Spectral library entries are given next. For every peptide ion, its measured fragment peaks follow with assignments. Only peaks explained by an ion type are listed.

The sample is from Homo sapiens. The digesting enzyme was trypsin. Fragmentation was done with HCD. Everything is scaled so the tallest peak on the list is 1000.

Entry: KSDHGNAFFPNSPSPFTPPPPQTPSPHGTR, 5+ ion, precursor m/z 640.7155
101.072[62] <imm(Q)>
120.081[282] <imm(F)>
157.097[56] <internal SP-CO>
167.082[54] <internal SP-H2O>
167.118[58] <internal PP-CO>
185.092[57] <internal SP>
195.113[117] <internal PP>
199.108[45] <b2-NH3>
212.103[89] <internal PN>
217.134[109] <internal FP-CO>
226.119[101] <internal PQ>
245.128[102] <internal FP>
284.154[66] <y5++>
299.135[109] <internal PNS>
327.166[48] <internal PQT>
328.165[102] <internal PFT-H2O>
333.188[49] <y3>
346.176[92] <internal PFT>
376.196[58] <y7++>
392.204[111] <y11+++>
424.554[197] <y12+++>
429.199[108] <b8++>
456.906[402] <y13+++>
483.220[88] <internal PNSPS>
502.733[145] <b9++>
539.276[155] <y10++>
567.299[149] <y5>
587.802[1000] <y11++>
636.329[586] <y12++>
642.792[44] <b12-H2O++>
651.797[103] <b12++>
684.855[609] <y13++>
710.322[102] <b7>
734.834[127] <b14-H2O++>
743.839[144] <b14++>
744.341[149] <b14++ 13C>
751.385[411] <y7>
852.434[132] <y8>
857.390[234] <b8>
865.901[56] <b16++>
907.421[50] <b17-H2O++>
916.423[55] <b17++>
976.463[43] <a9>
980.490[41] <y9>
987.431[46] <b9-NH3>
1004.459[416] <b9>
1077.544[236] <y10>
1174.596[189] <y11>
1271.648[100] <y12>
1302.587[49] <b12>
Assignment confidence: 99%

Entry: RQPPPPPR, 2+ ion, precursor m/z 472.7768
112.087[245] <imm(R-NH3)>
157.109[579] <y1-H2O>
175.119[608] <y1>
195.113[59] <internal PP>
226.119[58] <internal QP>
231.627[51] <b4-NH3++>
240.140[582] <b4++>
255.145[46] <y2-NH3>
257.172[127] <a2>
268.141[177] <b2-NH3>
272.172[53] <y2>
280.153[24] <b5-NH3++>
282.169[71] <y5++>
285.167[429] <b2>
288.666[370] <b5++>
330.695[137] <y6++>
337.192[49] <b6++>
352.198[194] <y3-NH3>
369.224[59] <y3>
382.220[64] <b3>
385.719[62] <b7++>
449.251[92] <y4-NH3>
463.771[67] <p-H2O++>
464.262[509] <p-NH3++>
466.277[183] <y4>
479.273[65] <b4>
546.303[54] <y5-NH3>
559.300[22] <b5-NH3>
563.330[250] <y5>
576.326[145] <b5>
643.357[44] <y6-NH3>
660.383[1000] <y6>
673.377[40] <b6>
742.436[45] <a7>
770.430[160] <b7>
771.411[108] <y7-NH3>
788.442[438] <y7>
Assignment confidence: 99%

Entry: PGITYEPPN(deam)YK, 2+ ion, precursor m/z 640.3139
127.087[171] <a2>
129.102[282] <y1-H2O>
130.086[164] <y1-NH3>
136.076[167] <imm(Y)>
143.118[216] <internal GI-CO>
147.113[292] <y1>
155.082[898] <b2>
171.113[131] <internal GI>
197.129[31] <internal IT-H2O>
213.087[83] <internal PN(deam)>
215.140[58] <internal IT>
237.124[83] <internal TY-CO>
240.170[96] <a3>
265.119[65] <internal TY>
268.166[216] <b3>
272.161[54] <internal GIT>
292.167[29] <y2-H2O>
293.115[28] <internal YE>
310.140[236] <internal PPN(deam)>
310.176[262] <y2>
351.203[137] <b4-H2O>
369.216[72] <b4>
376.151[45] <internal PN(deam)Y>
394.162[67] <internal TYE>
425.205[58] <y3>
473.203[57] <internal PPN(deam)Y>
491.215[142] <internal TYEP>
514.268[34] <b5-H2O>
522.255[169] <y4>
619.308[1000] <y5>
643.314[38] <b6-H2O>
661.320[40] <b6>
730.340[93] <y6-H2O>
748.353[35] <y6>
911.417[74] <y7>
1012.462[82] <y8>
1125.554[26] <y9>
1182.574[37] <y10>
Assignment confidence: 99%

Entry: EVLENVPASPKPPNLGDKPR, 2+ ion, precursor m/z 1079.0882
175.118[43] <y1>
211.111[21] <b2-H2O>
226.154[40] <internal PK>
229.118[55] <b2>
243.134[64] <internal LE>
244.093[27] <internal EN>
272.171[106] <y2>
324.192[28] <b3-H2O>
342.200[30] <b3>
343.162[41] <internal ENV>
357.176[131] <internal LEN>
400.266[626] <y3>
481.275[112] <internal PASPK>
568.266[100] <b5-NH3>
572.319[45] <y5>
585.285[168] <b5>
656.359[53] <a6>
666.349[44] <b6-H2O>
667.337[115] <b6-NH3>
684.356[254] <b6>
737.412[539] <y14++>
843.967[48] <y16++>
896.494[33] <y8>
908.483[37] <y17++>
939.486[63] <b9>
993.547[597] <y9>
1070.089[304] <p-H2O++>
1070.580[497] <p-NH3++>
1121.646[45] <y10>
1218.698[312] <y11>
1305.736[98] <y12>
1473.811[1000] <y14>
1757.899[233] <b17>
Assignment confidence: 99%

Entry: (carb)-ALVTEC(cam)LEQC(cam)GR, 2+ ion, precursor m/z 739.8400
133.043[45] <imm(C(cam))>
173.129[63] <internal VT-CO>
175.119[161] <y1>
183.113[120] <internal VT-H2O>
185.165[93] <internal LV-CO>
200.139[279] <a2>
201.123[140] <internal VT>
203.103[51] <internal TE-CO>
213.160[53] <internal LV>
228.134[875] <b2>
231.098[82] <internal TE>
232.141[81] <y2>
296.197[79] <internal LVT-H2O>
299.208[61] <a3>
314.208[39] <internal LVT>
327.203[289] <b3>
392.171[219] <y3>
403.166[46] <internal EC(cam)L>
410.240[119] <b4-H2O>
428.250[56] <b4>
502.219[42] <y4-H2O>
503.205[32] <y4-NH3>
520.230[258] <y4>
539.284[65] <b5-H2O>
617.270[50] <y10-H2O++>
649.273[277] <y5>
762.356[196] <y6>
905.364[54] <y7-NH3>
922.386[467] <y7>
1033.420[80] <y8-H2O>
1051.426[389] <y8>
1134.474[66] <y9-H2O>
1152.477[1000] <y9>
1251.542[248] <y10>
Assignment confidence: 99%